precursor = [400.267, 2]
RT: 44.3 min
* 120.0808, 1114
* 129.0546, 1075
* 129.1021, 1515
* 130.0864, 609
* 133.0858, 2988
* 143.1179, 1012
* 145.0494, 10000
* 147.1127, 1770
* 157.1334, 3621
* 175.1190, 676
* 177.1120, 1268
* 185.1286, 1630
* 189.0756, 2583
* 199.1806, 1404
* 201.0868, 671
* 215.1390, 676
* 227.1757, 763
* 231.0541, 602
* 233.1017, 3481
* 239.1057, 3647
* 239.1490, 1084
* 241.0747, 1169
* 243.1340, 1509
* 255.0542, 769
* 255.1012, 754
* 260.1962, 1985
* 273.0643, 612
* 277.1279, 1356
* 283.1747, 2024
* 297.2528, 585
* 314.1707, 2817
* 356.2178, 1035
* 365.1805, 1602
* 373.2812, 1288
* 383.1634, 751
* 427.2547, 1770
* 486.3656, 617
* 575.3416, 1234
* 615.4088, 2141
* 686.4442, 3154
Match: LAEILLK - confident, 99%
PTMs: none | Elemental formula: C38H70N8O10 | Calculated monoisotopic mass: 798.5215 Da | Intensity explained: 35% | Neutral mass: 798.519 Da
Fragment matches: 147.1127 y1; 260.1962 y2; 373.2812 y3; 486.3656 y4; 615.4088 y5; 686.4442 y6; 185.1286 b2; 314.1707 b3; 427.2547 b4; 129.1021 y1-H2O; 130.0864 y1-NH3; 157.1334 a2; 356.2178 internal EIL

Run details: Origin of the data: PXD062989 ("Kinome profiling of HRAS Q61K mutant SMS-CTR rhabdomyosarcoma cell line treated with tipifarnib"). Origin (species): Homo sapiens. Conditions of this sample: strain: SMS-CTR; material: rhabdomyosarcoma cell line; genotype: HRAS Q61K mutant; extract: multiplexed kinase inhibitor bead enrichment. The proteins had been digested by trypsin. Instrument: Q Exactive HF (fragmentation by HCD).